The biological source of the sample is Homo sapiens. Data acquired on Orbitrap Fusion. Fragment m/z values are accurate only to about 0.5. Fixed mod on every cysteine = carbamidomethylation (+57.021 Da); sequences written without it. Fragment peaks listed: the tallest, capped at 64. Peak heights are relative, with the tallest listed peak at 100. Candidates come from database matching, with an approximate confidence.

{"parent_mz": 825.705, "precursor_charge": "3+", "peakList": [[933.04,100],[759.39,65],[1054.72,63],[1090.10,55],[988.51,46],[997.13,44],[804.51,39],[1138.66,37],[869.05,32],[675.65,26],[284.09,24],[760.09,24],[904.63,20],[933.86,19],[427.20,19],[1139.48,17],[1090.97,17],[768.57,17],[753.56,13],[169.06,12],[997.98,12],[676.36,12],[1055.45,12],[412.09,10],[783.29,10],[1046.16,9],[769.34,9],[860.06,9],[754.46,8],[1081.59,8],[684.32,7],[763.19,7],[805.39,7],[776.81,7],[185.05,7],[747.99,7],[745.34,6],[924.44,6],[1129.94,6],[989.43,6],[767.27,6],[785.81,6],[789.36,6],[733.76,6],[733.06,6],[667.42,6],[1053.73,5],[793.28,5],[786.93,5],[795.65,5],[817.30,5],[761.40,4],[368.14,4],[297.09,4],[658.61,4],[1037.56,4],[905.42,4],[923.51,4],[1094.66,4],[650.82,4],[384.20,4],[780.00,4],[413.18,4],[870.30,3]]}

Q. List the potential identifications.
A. AGAPADQGAEAADNQR(+10)EEAADNQR(+10) (0.99)

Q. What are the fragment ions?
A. 185.05 (y1), 297.09 (b4), 368.14 (b5), 427.20 (y3), 753.56 (y21-18^3), 759.39 (y21^3), 767.27 (b16^2), 783.29 (y22^3), 804.51 (y14^2), 860.06 (y15-18^2), 869.05 (y15^2), 904.63 (y16^2), 933.04 (y17^2), 997.13 (y18^2), 1054.72 (y19^2), 1090.10 (y20^2), 1138.66 (y21^2)

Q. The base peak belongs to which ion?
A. Peak at m/z 933.04, assigned y17^2: the last 17 residues (GAEAADNQREEAADNQR), charge 2+.